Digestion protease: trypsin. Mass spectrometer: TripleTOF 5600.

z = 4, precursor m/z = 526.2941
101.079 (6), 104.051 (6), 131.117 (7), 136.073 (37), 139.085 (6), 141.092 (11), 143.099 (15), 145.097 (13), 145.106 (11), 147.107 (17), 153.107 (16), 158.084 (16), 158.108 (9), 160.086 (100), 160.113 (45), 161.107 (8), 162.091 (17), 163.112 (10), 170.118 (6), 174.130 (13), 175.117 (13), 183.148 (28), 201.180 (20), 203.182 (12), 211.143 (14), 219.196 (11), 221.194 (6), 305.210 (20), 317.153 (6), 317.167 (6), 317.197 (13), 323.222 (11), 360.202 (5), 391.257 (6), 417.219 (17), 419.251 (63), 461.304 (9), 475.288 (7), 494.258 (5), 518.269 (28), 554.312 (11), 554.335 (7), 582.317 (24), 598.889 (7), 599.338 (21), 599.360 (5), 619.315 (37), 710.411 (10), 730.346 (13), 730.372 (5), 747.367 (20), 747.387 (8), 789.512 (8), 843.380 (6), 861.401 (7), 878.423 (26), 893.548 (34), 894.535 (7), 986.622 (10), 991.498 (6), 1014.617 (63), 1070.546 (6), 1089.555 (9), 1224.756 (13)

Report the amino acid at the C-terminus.
R, that is, arginine.

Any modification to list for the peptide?
Yes: an iTRAQ 8-plex tag on the N-terminus and an iTRAQ 8-plex tag on K3.

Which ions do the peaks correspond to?
175.12 = y1; 360.20 = y3; 417.22 = y4; 518.27 = y5; 619.32 = y6; 747.37 = y7; 878.42 = y8; 991.50 = y9; 419.25 = b1; 582.32 = b2; 1014.62 = b3; 1224.76 = b5; 730.35 = y7-NH3; 861.40 = y8-NH3; 1070.55 = y10-H2O; 391.26 = a1; 986.62 = a3; 104.05 = imm M; 136.07 = imm Y; 305.21 = tag ion

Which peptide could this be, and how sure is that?
[iTRAQ8plex]-NYK[iTRAQ8plex]PIMQTTGNAR
Confidence: confident

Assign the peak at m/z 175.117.
The peak at m/z 175.117 comes from y1, that is, the last residue (R), charge 1+.

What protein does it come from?
Neutral cholesterol ester hydrolase 1 (Nceh1, Q8BLF1), residues 299 to 311.